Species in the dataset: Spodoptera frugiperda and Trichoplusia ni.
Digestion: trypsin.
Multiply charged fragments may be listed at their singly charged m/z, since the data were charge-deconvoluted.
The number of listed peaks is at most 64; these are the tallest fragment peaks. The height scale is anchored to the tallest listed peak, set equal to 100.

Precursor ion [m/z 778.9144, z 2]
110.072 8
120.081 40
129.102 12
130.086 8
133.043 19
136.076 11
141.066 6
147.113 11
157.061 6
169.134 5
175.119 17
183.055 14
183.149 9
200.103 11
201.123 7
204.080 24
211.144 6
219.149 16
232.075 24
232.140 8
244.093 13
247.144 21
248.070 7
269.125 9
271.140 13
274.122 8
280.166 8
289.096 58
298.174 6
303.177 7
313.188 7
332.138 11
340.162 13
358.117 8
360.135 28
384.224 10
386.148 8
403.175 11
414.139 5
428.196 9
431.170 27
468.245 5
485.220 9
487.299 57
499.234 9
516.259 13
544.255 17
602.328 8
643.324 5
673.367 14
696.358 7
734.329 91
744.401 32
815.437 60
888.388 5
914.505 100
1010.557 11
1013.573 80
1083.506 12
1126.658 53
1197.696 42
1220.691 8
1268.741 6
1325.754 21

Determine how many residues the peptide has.
17 residues in total.

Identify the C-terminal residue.
Arginine, i.e. R.

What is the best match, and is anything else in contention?
C[+57.0215]AGAALVVAAADALAGR
Assignment confidence: 0.99

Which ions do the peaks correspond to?
a1: 133.043
y1: 175.119
int. AGA: 200.103
a2: 204.080
b2: 232.075
y2: 232.140
int. AGAA: 271.140
b3: 289.096
y3: 303.177
int. GAAL: 313.188
a4: 332.138
b4: 360.135
a5: 403.175
b5: 431.170
y5: 487.299
a6: 516.259
b6: 544.255
y6: 602.328
b7: 643.324
y7: 673.367
y8: 744.401
y9: 815.437
y10: 914.505
y11: 1013.573
y12: 1126.658
y13: 1197.696
y14: 1268.741
y15: 1325.754

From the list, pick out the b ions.
b2, b3, b4, b5, b6 and b7.

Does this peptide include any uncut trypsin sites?
No missed sites.

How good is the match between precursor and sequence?
The m/z calculates to 778.9143, so the error is +0.1 ppm.

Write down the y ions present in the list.
y1, y2, y3, y5, y6, y7, y8, y9, y10, y11, y12, y13, y14 and y15.